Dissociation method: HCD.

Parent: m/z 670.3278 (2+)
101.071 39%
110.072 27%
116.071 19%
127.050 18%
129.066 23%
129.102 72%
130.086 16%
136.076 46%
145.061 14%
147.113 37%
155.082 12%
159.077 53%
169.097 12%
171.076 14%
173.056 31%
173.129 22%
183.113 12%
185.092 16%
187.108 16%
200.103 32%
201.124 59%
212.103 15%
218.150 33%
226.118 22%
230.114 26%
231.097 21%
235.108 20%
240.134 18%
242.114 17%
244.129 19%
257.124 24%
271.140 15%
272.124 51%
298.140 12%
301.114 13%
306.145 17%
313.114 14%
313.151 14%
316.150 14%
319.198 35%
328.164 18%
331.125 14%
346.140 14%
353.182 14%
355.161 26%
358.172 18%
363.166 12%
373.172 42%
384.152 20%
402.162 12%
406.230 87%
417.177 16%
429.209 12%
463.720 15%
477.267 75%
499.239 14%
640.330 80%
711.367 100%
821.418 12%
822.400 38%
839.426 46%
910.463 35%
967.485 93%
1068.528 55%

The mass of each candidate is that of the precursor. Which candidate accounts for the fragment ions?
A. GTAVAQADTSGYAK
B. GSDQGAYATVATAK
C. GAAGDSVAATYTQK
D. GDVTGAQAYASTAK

Answer: D, GDVTGAQAYASTAK. Matches among the b and y ions: 4 for A, 4 for B, 6 for C and 14 for D.

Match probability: 0.99
Fragment assignments:
711.367 y7
967.485 y10
406.230 y4
640.330 y6
477.267 y5
129.102 y1-H2O
201.124 y2-NH3
1068.528 y11
159.077 TG internal
272.124 b3
136.076 immonium Y
839.426 y8
373.172 b4
101.071 immonium Q
822.400 y8-NH3
147.113 y1
910.463 y9
319.198 y3
218.150 y2
200.103 AQ internal
173.056 b2
355.161 b4-H2O
230.114 TGA internal
257.124 GAQ internal
129.066 GA internal
235.108 AY internal
244.129 a3
328.164 GAQA internal
358.172 TGAQ internal
306.145 AYA internal
130.086 y1-NH3
271.140 AQA internal
212.103 TGA-H2O internal
145.061 a2
316.150 DVT internal
363.166 QAY internal
821.418 y8-H2O
298.140 DVT-H2O internal